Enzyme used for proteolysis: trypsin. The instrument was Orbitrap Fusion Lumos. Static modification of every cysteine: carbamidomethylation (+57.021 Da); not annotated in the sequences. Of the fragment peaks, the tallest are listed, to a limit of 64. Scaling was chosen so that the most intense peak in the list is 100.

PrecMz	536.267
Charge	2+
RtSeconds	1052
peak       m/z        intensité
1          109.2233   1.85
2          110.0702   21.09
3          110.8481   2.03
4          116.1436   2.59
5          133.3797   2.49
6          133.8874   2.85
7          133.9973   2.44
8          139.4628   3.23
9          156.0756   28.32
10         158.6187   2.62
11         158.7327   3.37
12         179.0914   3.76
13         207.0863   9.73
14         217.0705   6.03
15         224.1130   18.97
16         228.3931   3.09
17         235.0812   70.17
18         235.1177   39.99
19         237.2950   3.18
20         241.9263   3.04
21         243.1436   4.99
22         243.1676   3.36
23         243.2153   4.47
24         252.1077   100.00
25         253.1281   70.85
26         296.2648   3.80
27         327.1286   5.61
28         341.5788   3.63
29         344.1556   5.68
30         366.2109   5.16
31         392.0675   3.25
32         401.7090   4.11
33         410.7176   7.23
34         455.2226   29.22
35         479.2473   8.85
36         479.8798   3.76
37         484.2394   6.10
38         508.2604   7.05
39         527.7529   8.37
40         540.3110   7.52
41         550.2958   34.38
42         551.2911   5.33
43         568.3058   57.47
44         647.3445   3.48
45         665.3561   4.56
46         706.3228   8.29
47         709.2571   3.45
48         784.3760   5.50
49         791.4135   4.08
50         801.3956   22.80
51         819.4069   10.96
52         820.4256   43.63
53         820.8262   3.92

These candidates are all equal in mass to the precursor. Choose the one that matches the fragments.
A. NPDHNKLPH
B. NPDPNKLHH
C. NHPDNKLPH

C, sequence NHPDNKLPH.

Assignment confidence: very strong
Peak labels: immonium H 110.0702; y1 156.0756; a2 224.1130; b2-17 235.0812; y2-18 235.1177; NK internal 243.1436; b2 252.1077; y2 253.1281; PDN internal 327.1286; y3 366.2109; y7-18^2 401.7090; y7^2 410.7176; PDNK internal 455.2226; y8^2 479.2473; p-17^2 527.7529; PDNKL internal 568.3058; PDNKLP internal 665.3561; b6 706.3228; a7 791.4135; b7-18 801.3956; b7 819.4069; y7 820.4256